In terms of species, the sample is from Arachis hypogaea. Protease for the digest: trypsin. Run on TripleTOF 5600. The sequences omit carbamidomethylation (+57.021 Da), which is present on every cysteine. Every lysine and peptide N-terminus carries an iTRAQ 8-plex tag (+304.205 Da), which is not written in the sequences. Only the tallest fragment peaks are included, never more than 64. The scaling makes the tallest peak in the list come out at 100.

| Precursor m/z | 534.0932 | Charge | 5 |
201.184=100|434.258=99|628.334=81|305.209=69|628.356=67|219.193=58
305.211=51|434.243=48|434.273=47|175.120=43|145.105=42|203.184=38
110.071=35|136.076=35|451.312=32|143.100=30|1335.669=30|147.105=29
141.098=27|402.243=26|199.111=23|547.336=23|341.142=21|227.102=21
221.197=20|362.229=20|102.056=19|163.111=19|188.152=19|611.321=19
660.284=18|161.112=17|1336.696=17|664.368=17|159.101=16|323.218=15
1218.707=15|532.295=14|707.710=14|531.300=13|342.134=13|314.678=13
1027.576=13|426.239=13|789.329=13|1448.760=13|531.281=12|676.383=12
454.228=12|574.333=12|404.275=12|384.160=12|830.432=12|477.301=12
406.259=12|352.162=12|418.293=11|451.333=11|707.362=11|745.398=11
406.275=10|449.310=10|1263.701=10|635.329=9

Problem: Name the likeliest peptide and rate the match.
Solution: EIEMQREDLASKPENIR
Reliability: 99%
Next best: nothing close

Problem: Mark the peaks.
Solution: 175.120: y1 | 402.243: y3 | 531.281: y4 | 628.334: y5 | 314.678: y5++ | 574.333: y7++ | 1218.707: y8 | 664.368: y14+++ | 707.362: y15+++ | 434.258: b1 | 547.336: b2 | 676.383: b3 | 1335.669: b8 | 1448.760: b9 | 611.321: y5-NH3 | 406.259: a1 | 341.142: internal-PEN | 454.228: internal-PENI | 102.056: E immonium | 305.211: tag ion

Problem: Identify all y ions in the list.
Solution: y1, y3, y4, y5, y7, y8, y14 and y15.